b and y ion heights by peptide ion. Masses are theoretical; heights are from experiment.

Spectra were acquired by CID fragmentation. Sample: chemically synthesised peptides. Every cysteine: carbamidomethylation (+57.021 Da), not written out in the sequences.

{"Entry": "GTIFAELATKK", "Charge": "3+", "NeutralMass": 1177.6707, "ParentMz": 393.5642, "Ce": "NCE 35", "msms": {"907.52": [0.1, "y8"], "803.43": [0.1, "b8"], "760.46": [0.2, "y7"], "732.39": [0.1, "b7"], "689.42": [0.2, "y6"], "619.31": [0.1, "b6"], "561.33": [1.4, "y10 2+"], "560.38": [4.6, "y5"], "516.79": [1.1, "b10 2+"], "510.81": [100.0, "y9 2+"], "490.27": [0.3, "b5"], "454.27": [29.3, "y8 2+"], "447.29": [3.3, "y4"], "419.23": [0.7, "b4"], "380.73": [4.2, "y7 2+"], "376.26": [3.3, "y3"], "345.21": [0.6, "y6 2+"], "280.69": [7.3, "y5 2+"], "275.21": [0.2, "y2"], "272.16": [1.4, "b3"], "224.15": [1.2, "y4 2+"], "188.63": [0.4, "y3 2+"], "159.08": [6.7, "b2"], "147.11": [1.0, "y1"]}}

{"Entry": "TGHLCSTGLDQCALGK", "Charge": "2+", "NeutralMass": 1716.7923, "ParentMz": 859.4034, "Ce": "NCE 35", "msms": {"1571.69": [4.4, "b15"], "1559.73": [0.5, "y14"], "1514.67": [21.0, "b14"], "1422.67": [27.4, "y13"], "1401.59": [13.1, "b13"], "1330.55": [5.3, "b12"], "1309.59": [53.4, "y12"], "1170.52": [8.2, "b11"], "1149.56": [39.6, "y11"], "1062.52": [16.9, "y10"], "1042.46": [36.7, "b10"], "961.48": [34.2, "y9"], "927.44": [19.7, "b9"], "904.46": [7.5, "y8"], "814.35": [7.6, "b8"], "808.88": [8.2, "y15 2+"], "791.37": [26.2, "y7"], "786.35": [8.2, "b15 2+"], "780.37": [100.0, "y14 2+"], "757.33": [16.7, "b7"], "711.84": [4.6, "y13 2+"], "701.30": [6.1, "b13 2+"], "676.34": [35.5, "y6"], "656.28": [8.2, "b6"], "655.30": [4.9, "y12 2+"], "575.28": [0.9, "y11 2+"], "569.25": [16.8, "b5"], "548.29": [7.2, "y5"], "521.73": [0.9, "b10 2+"], "481.24": [1.5, "y9 2+"], "464.22": [0.5, "b9 2+"], "409.22": [10.2, "b4"], "388.26": [5.9, "y4"], "317.22": [5.6, "y3"], "296.14": [13.2, "b3"]}}

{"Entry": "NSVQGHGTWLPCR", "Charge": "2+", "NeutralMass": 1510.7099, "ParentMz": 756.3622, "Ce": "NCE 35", "msms": {"1337.61": [7.4, "b12"], "1310.64": [4.9, "y11"], "1211.57": [21.7, "y10"], "1083.52": [27.6, "y9"], "1080.52": [54.6, "b10"], "1026.49": [48.2, "y8"], "967.44": [34.9, "b9"], "889.43": [61.1, "y7"], "832.41": [59.9, "y6"], "781.36": [7.6, "b8"], "731.37": [40.9, "y5"], "699.34": [55.3, "y12 2+"], "680.31": [100.0, "b7"], "655.82": [30.0, "y11 2+"], "623.29": [35.5, "b6"], "606.29": [15.7, "y10 2+"], "589.29": [17.0, "b11 2+"], "545.29": [31.1, "y4"], "542.26": [16.2, "y9 2+"], "540.76": [31.3, "b10 2+"], "486.23": [11.4, "b5"], "484.22": [3.1, "b9 2+"], "445.22": [8.6, "y7 2+"], "432.20": [76.0, "y3"], "429.21": [1.7, "b4"], "391.18": [2.8, "b8 2+"], "312.15": [14.0, "b6 2+"], "301.15": [10.1, "b3"]}}

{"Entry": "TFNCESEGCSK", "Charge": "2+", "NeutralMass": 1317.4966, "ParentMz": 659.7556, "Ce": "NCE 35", "msms": {"1217.46": [0.4, "y10"], "1172.40": [3.3, "b10"], "1085.37": [5.2, "b9"], "1070.39": [100.0, "y9"], "956.34": [39.4, "y8"], "925.34": [2.3, "b8"], "868.31": [3.4, "b7"], "796.31": [30.7, "y7"], "739.27": [4.2, "b6"], "667.27": [26.6, "y6"], "652.24": [10.0, "b5"], "609.23": [14.1, "y10 2+"], "580.24": [18.4, "y5"], "535.70": [72.9, "y9 2+"], "523.20": [8.8, "b4"], "478.68": [3.4, "y8 2+"], "451.20": [35.5, "y4"], "394.18": [6.1, "y3"], "363.17": [2.1, "b3"], "334.14": [0.2, "y6 2+"], "249.12": [16.6, "b2"], "234.14": [6.6, "y2"]}}

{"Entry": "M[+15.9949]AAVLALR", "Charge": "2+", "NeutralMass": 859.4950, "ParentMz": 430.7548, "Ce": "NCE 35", "msms": {"713.47": [8.8, "y7"], "686.39": [4.6, "b7"], "642.43": [78.0, "y6"], "573.31": [7.3, "b6"], "571.39": [100.0, "y5"], "502.27": [13.1, "b5"], "472.32": [96.9, "y4"], "389.19": [46.3, "b4"], "359.24": [37.2, "y3"], "357.24": [0.2, "y7 2+"], "321.72": [0.6, "y6 2+"], "290.12": [42.8, "b3"], "288.20": [10.2, "y2"], "286.20": [0.8, "y5 2+"], "236.67": [0.3, "y4 2+"], "219.08": [54.4, "b2"], "175.12": [4.9, "y1"]}}

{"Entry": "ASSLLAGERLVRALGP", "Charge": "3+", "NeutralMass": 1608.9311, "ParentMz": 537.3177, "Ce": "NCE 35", "msms": {"998.56": [1.0, "b10"], "885.48": [1.6, "b9"], "881.57": [0.1, "y8"], "769.95": [7.8, "y15 2+"], "747.94": [14.3, "b15 2+"], "729.38": [0.7, "b8"], "726.44": [100.0, "y14 2+"], "725.47": [7.4, "y7"], "719.43": [60.6, "b14 2+"], "682.92": [20.5, "y13 2+"], "662.89": [2.0, "b13 2+"], "627.37": [38.0, "b12 2+"], "626.38": [45.3, "y12 2+"], "612.38": [12.3, "y6"], "600.34": [1.2, "b7"], "569.84": [44.8, "y11 2+"], "549.32": [1.6, "b11 2+"], "543.31": [2.4, "b6"], "534.32": [0.1, "y10 2+"], "513.31": [5.6, "y5"], "505.81": [5.1, "y9 2+"], "499.79": [9.8, "b10 2+"], "472.28": [11.1, "b5"], "443.24": [16.7, "b9 2+"], "441.29": [9.6, "y8 2+"], "363.24": [0.7, "y7 2+"], "359.19": [3.3, "b4"], "357.21": [0.7, "y4"], "306.70": [0.9, "y6 2+"], "286.18": [0.4, "y3"], "257.16": [0.1, "y5 2+"], "246.11": [0.6, "b3"], "173.09": [4.3, "y2"], "159.08": [1.6, "b2"]}}

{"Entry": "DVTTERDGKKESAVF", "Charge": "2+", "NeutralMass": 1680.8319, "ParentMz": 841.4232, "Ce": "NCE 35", "msms": {"1467.74": [0.4, "y13"], "1417.69": [0.2, "b13"], "1366.70": [0.3, "y12"], "1346.65": [0.2, "b12"], "1265.65": [0.4, "y11"], "1259.62": [2.3, "b11"], "1136.61": [1.6, "y10"], "1130.58": [5.6, "b10"], "1002.49": [9.9, "b9"], "980.50": [0.8, "y9"], "874.39": [1.0, "b8"], "865.48": [3.6, "y8"], "817.37": [10.2, "b7"], "808.46": [0.7, "y7"], "783.91": [19.1, "y14 2+"], "758.88": [100.0, "b14 2+"], "734.38": [3.7, "y13 2+"], "709.35": [20.5, "b13 2+"], "702.34": [4.9, "b6"], "683.85": [1.4, "y12 2+"], "680.36": [5.1, "y6"], "673.83": [3.1, "b12 2+"], "633.33": [0.6, "y11 2+"], "630.31": [5.9, "b11 2+"], "568.81": [0.7, "y10 2+"], "565.79": [1.9, "b10 2+"], "552.27": [0.7, "y5"], "546.24": [0.3, "b5"], "501.75": [0.4, "b9 2+"], "423.22": [0.4, "y4"], "417.20": [0.1, "b4"], "336.19": [0.1, "y3"], "316.15": [0.5, "b3"], "265.15": [0.4, "y2"]}}

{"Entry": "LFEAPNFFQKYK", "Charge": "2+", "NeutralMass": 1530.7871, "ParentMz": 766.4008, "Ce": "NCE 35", "msms": {"1418.71": [0.6, "y11"], "1385.69": [7.1, "b11"], "1271.64": [17.2, "y10"], "1222.63": [3.8, "b10"], "1142.60": [28.6, "y9"], "1094.53": [4.0, "b9"], "1071.56": [100.0, "y8"], "974.51": [5.1, "y7"], "966.47": [2.9, "b8"], "860.47": [6.0, "y6"], "819.40": [2.8, "b7"], "713.40": [8.1, "y5"], "709.86": [25.3, "y11 2+"], "693.35": [1.1, "b11 2+"], "672.34": [0.8, "b6"], "636.32": [33.3, "y10 2+"], "611.82": [0.3, "b10 2+"], "571.80": [37.7, "y9 2+"], "566.33": [3.8, "y4"], "558.29": [0.5, "b5"], "536.28": [13.4, "y8 2+"], "487.76": [0.9, "y7 2+"], "461.24": [8.2, "b4"], "438.27": [3.4, "y3"], "390.20": [9.1, "b3"], "310.18": [3.9, "y2"], "261.16": [13.2, "b2"]}}

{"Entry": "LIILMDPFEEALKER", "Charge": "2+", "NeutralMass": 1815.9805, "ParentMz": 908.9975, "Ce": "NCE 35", "msms": {"1703.90": [0.1, "y14"], "1642.88": [1.9, "b14"], "1590.82": [3.8, "y13"], "1513.83": [0.2, "b13"], "1477.74": [9.4, "y12"], "1385.74": [1.2, "b12"], "1364.65": [25.6, "y11"], "1272.65": [1.6, "b11"], "1233.61": [38.7, "y10"], "1201.62": [1.0, "b10"], "1118.58": [100.0, "y9"], "1072.57": [1.3, "b9"], "1021.53": [3.3, "y8"], "943.53": [0.6, "b8"], "874.46": [3.4, "y7"], "852.46": [3.2, "y14 2+"], "796.46": [36.0, "b7"], "795.91": [36.0, "y13 2+"], "757.42": [0.2, "b13 2+"], "745.42": [6.4, "y6"], "739.37": [20.3, "y12 2+"], "699.41": [9.0, "b6"], "682.83": [7.9, "y11 2+"], "617.31": [4.5, "y10 2+"], "616.38": [4.1, "y5"], "584.38": [3.5, "b5"], "559.80": [13.1, "y9 2+"], "545.34": [2.2, "y4"], "511.27": [0.9, "y8 2+"], "453.34": [5.5, "b4"], "432.26": [3.1, "y3"], "340.26": [9.8, "b3"], "304.16": [1.0, "y2"]}}

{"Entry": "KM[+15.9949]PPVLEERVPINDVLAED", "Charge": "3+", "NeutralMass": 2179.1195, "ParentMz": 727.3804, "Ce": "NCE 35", "msms": {"1369.70": [0.1, "y12"], "1240.65": [0.2, "y11"], "1195.65": [0.5, "b10"], "1096.58": [2.0, "b9"], "1084.55": [1.7, "y10"], "1026.52": [3.3, "y18 2+"], "1024.05": [2.0, "b18 2+"], "985.48": [10.6, "y9"], "959.53": [81.9, "b17 2+"], "953.00": [1.4, "y17 2+"], "940.48": [1.1, "b8"], "924.01": [100.0, "b16 2+"], "904.48": [0.8, "y16 2+"], "888.43": [1.0, "y8"], "867.47": [71.6, "b15 2+"], "855.95": [0.8, "y15 2+"], "817.93": [11.3, "b14 2+"], "811.44": [0.9, "b7"], "806.41": [0.6, "y14 2+"], "775.35": [3.4, "y7"], "760.42": [6.3, "b13 2+"], "703.40": [10.9, "b12 2+"], "685.35": [4.0, "y12 2+"], "682.40": [2.8, "b6"], "661.30": [7.1, "y6"], "646.86": [3.6, "b11 2+"], "620.83": [1.3, "y11 2+"], "598.33": [39.2, "b10 2+"], "569.31": [2.3, "b5"], "548.79": [4.1, "b9 2+"], "546.28": [2.9, "y5"], "470.74": [0.7, "b8 2+"], "470.24": [0.7, "b4"], "447.21": [7.9, "y4"], "406.22": [0.4, "b7 2+"], "373.19": [0.4, "b3"], "334.12": [6.3, "y3"], "285.16": [0.1, "b5 2+"], "276.14": [0.4, "b2"], "263.09": [3.7, "y2"]}}

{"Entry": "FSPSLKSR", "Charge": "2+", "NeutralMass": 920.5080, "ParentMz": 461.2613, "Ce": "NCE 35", "msms": {"774.45": [0.8, "y7"], "747.40": [0.3, "b7"], "687.41": [23.3, "y6"], "660.37": [0.3, "b6"], "590.36": [5.5, "y5"], "532.28": [0.7, "b5"], "503.33": [4.4, "y4"], "419.19": [0.5, "b4"], "390.25": [3.9, "y3"], "387.73": [11.5, "y7 2+"], "374.21": [0.1, "b7 2+"], "344.21": [100.0, "y6 2+"], "332.16": [0.1, "b3"], "330.69": [0.1, "b6 2+"], "295.68": [1.7, "y5 2+"], "262.15": [2.1, "y2"], "252.17": [0.2, "y4 2+"], "235.11": [5.6, "b2"], "175.12": [0.4, "y1"]}}

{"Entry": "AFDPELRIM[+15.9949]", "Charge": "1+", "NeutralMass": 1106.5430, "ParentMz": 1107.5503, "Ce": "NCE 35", "msms": {"1036.51": [0.1, "y8"], "942.50": [9.3, "b8"], "889.44": [0.9, "y7"], "829.42": [3.9, "b7"], "774.42": [100.0, "y6"], "677.37": [0.2, "y5"], "673.32": [0.7, "b6"], "560.24": [0.2, "b5"], "548.32": [12.3, "y4"], "435.24": [0.2, "y3"], "431.19": [0.1, "b4"]}}

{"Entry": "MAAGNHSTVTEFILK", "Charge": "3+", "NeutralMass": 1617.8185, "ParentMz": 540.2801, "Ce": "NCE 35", "msms": {"1359.64": [0.1, "b13"], "1288.69": [0.1, "y11"], "1246.55": [0.1, "b12"], "1174.65": [0.1, "y10"], "1099.48": [0.1, "b11"], "1037.59": [1.5, "y9"], "970.44": [0.1, "b10"], "950.56": [3.0, "y8"], "869.39": [1.2, "b9"], "849.51": [3.6, "y7"], "770.33": [1.6, "b8"], "750.44": [10.2, "y6"], "744.40": [60.7, "y14 2+"], "736.86": [4.1, "b14 2+"], "708.88": [100.0, "y13 2+"], "680.32": [1.1, "b13 2+"], "673.36": [11.2, "y12 2+"], "669.28": [0.2, "b7"], "649.39": [2.5, "y5"], "644.85": [1.3, "y11 2+"], "587.83": [1.3, "y10 2+"], "582.25": [1.0, "b6"], "550.25": [0.7, "b11 2+"], "520.35": [3.5, "y4"], "519.30": [1.6, "y9 2+"], "485.72": [1.0, "b10 2+"], "475.78": [0.8, "y8 2+"], "445.19": [0.3, "b5"], "435.20": [2.7, "b9 2+"], "425.26": [1.4, "y7 2+"], "385.67": [1.4, "b8 2+"], "375.72": [2.1, "y6 2+"], "373.28": [0.4, "y3"], "335.14": [2.2, "b7 2+"], "331.14": [0.2, "b4"], "325.20": [0.1, "y5 2+"], "291.63": [0.8, "b6 2+"], "274.12": [3.2, "b3"], "260.20": [0.9, "y2"], "203.08": [11.7, "b2"], "187.14": [0.1, "y3 2+"]}}

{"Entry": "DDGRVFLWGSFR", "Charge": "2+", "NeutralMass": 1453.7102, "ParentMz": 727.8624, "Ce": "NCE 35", "msms": {"1280.61": [1.0, "b11"], "1224.66": [0.1, "y10"], "1167.64": [0.1, "y9"], "1133.54": [0.7, "b10"], "1046.51": [0.6, "b9"], "1011.54": [4.3, "y8"], "989.48": [1.4, "b8"], "912.47": [4.5, "y7"], "803.40": [1.2, "b7"], "765.40": [2.2, "y6"], "690.32": [1.2, "b6"], "670.35": [33.0, "y11 2+"], "652.32": [3.9, "y5"], "640.81": [0.5, "b11 2+"], "612.84": [100.0, "y10 2+"], "584.32": [0.7, "y9 2+"], "567.27": [0.2, "b10 2+"], "543.25": [0.5, "b5"], "523.76": [0.2, "b9 2+"], "506.27": [0.1, "y8 2+"], "495.25": [0.1, "b8 2+"], "466.24": [1.9, "y4"], "456.74": [0.1, "y7 2+"], "444.18": [1.1, "b4"], "409.22": [0.5, "y3"], "402.21": [0.1, "b7 2+"], "383.21": [0.1, "y6 2+"], "322.19": [0.4, "y2"], "288.08": [0.2, "b3"], "231.06": [0.1, "b2"]}}